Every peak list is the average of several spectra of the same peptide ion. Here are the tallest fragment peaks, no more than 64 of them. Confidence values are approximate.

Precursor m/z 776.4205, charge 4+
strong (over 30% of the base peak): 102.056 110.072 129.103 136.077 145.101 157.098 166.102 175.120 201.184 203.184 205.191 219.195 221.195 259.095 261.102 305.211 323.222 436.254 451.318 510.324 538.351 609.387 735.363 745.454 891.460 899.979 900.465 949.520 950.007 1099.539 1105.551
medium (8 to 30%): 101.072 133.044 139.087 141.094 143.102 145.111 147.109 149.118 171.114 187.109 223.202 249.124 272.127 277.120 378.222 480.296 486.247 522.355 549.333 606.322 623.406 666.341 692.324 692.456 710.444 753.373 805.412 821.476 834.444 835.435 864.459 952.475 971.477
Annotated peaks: y1 = 451.318; y2 = 538.351; y3 = 609.387; b6 = 745.454; immonium E = 102.056; immonium C(cam) = 133.044; cleaved tag = 305.211
Suggested sequence: [+304.2054]-ALAGAGLTC[+57.0215]TTFENGAEVLEALASK[+304.2054]
Conf.: 60%
Lower-ranked matches: n/a

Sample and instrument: Sample source (organism): Escherichia coli. Ions fragmented via HCD.